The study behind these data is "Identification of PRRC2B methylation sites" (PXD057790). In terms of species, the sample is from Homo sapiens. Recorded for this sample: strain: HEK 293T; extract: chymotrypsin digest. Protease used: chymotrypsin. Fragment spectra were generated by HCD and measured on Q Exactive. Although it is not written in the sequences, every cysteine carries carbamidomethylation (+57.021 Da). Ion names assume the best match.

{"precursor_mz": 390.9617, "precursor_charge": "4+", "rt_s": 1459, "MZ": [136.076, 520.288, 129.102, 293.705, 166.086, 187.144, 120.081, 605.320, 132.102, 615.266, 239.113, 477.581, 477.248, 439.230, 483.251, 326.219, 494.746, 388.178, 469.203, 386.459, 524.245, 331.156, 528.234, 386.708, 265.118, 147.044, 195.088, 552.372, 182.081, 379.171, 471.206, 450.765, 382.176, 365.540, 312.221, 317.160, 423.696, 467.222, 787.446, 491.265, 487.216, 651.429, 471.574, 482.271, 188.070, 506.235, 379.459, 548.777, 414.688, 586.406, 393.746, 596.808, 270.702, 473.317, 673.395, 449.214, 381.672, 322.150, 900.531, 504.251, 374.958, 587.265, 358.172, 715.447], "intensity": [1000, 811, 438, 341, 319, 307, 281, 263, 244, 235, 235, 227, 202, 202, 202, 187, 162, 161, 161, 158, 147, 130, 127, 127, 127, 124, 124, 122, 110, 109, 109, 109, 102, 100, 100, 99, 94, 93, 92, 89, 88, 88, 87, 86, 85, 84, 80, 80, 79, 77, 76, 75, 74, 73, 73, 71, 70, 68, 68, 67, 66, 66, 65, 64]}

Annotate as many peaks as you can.
y1 +L at 132.10; y5 at 586.41; y5++ at 293.71; y6 +E at 715.45; y7++ +A at 393.75; y8 +N at 900.53; y8++ at 450.77; y10+++ +GH at 365.54; y11++ +N(+0.98) at 605.32; b2 +HT at 239.11; b4 +IN(+0.98) at 467.22; b5 +G at 524.25; b6++ +H at 331.16; b7++ +N at 388.18; b8++ +A at 423.70; b13+++ at 477.25; y11-NH3++ at 596.81; b4-H2O at 449.21; b5-H2O at 506.24; b6-H2O++ at 322.15; b7-H2O++ at 379.17; b8-H2O++ at 414.69; a4 at 439.23; prec-H2O++++ at 386.46; prec-NH3++++ at 386.71; b13+++ isotope at 477.58

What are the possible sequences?
HTIN(+0.98)GHNAEVRKAL
Chance of being right: 0.99
Also possible: none

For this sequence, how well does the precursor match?
The theoretical m/z is 390.9615, which gives an error of +0.5 ppm.

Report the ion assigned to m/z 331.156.
The annotation at m/z 331.156 is b6++, which stands for the first 6 residues (HTINGH), charge 2+.

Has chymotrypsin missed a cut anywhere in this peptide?
No.